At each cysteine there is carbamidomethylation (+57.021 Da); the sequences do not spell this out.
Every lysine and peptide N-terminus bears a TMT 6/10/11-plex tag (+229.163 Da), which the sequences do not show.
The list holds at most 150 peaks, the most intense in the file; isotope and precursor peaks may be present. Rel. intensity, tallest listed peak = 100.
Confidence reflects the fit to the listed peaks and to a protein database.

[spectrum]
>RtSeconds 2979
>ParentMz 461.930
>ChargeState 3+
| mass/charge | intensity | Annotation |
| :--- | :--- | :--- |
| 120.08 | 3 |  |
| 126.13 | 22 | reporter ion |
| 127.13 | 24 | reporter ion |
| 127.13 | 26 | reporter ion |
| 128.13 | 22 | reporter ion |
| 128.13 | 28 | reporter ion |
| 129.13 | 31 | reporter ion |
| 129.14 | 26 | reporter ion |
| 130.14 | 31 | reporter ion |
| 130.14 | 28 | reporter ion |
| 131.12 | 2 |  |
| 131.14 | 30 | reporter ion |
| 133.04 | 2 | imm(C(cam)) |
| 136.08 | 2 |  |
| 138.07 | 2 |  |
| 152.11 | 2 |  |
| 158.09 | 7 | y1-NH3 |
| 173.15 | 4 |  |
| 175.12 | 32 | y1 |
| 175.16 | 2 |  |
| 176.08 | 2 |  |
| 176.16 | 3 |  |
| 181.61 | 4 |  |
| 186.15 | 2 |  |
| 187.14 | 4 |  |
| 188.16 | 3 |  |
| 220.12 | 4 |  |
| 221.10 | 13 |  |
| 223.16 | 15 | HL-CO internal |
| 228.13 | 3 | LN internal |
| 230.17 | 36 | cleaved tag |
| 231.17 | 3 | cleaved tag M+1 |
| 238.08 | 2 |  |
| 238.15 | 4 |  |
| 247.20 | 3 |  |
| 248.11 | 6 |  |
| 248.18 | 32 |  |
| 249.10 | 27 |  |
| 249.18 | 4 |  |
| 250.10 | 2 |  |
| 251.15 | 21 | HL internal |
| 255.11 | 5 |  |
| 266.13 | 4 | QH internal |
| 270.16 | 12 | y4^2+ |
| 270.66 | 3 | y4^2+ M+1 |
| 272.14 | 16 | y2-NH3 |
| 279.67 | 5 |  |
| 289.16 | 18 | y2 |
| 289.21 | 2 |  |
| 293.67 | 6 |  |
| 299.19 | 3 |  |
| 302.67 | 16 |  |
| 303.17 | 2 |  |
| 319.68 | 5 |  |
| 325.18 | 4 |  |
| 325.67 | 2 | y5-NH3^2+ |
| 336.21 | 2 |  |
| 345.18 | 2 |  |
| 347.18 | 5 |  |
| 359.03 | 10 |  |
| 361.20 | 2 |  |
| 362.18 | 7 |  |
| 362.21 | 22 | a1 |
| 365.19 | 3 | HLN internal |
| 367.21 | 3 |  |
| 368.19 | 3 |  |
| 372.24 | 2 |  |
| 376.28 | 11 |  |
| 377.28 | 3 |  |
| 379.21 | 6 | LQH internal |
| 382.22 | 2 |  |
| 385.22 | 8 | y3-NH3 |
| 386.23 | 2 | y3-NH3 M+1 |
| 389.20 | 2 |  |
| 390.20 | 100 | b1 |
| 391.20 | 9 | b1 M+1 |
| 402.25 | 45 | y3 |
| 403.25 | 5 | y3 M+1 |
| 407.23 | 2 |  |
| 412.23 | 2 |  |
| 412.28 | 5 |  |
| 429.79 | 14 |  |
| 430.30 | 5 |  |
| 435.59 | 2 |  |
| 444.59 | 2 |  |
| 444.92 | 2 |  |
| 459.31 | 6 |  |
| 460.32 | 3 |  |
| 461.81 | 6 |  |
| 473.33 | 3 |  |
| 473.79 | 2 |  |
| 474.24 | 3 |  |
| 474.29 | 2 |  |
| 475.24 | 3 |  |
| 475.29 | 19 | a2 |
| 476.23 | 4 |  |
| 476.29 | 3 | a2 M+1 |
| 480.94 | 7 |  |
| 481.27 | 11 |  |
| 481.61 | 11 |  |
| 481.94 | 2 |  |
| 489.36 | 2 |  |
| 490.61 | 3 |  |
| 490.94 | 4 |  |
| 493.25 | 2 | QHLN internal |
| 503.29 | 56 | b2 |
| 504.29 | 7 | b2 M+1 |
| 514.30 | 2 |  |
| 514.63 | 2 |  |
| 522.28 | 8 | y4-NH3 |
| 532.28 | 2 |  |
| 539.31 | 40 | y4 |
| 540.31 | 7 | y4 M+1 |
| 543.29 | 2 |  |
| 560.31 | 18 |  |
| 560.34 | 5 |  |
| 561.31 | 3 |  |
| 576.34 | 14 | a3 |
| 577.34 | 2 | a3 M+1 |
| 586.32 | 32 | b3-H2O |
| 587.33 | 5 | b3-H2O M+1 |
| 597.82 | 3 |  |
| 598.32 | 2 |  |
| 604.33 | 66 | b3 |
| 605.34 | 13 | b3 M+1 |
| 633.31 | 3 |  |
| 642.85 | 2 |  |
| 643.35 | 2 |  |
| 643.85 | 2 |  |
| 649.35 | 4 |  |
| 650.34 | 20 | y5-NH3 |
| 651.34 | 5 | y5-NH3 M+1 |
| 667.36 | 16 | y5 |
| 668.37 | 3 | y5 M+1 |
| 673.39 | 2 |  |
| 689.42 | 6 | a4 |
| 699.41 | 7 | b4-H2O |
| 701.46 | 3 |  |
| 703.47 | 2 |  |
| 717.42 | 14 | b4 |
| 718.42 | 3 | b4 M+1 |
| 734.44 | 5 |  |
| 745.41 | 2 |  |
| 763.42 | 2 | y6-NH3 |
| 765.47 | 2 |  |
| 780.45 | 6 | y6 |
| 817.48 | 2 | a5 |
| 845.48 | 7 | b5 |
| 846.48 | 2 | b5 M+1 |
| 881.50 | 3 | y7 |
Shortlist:
1. CLTLQHLNR [high, 99%]
Elemental formula: C56[13C]4H103N18[15N]O16S; Calculated mass: 1382.7655 Da; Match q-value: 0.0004; Protein: Microtubule-associated protein 1A (Map1a, Q9QYR6); Protein positions: 160-168; Neutral mass: 1382.768 Da; Cleavage: one end was not made by the enzyme; Order not fixed by the main ion series: none

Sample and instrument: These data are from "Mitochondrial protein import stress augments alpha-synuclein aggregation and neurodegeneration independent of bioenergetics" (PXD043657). organism=Mus musculus. Experimental condition: material: spinal cord, Triton X-100 insoluble fraction; extract: 0.5% Triton X-100 insoluble fraction. Peptides were produced with trypsin as the protease. Instrument: Orbitrap Fusion Lumos.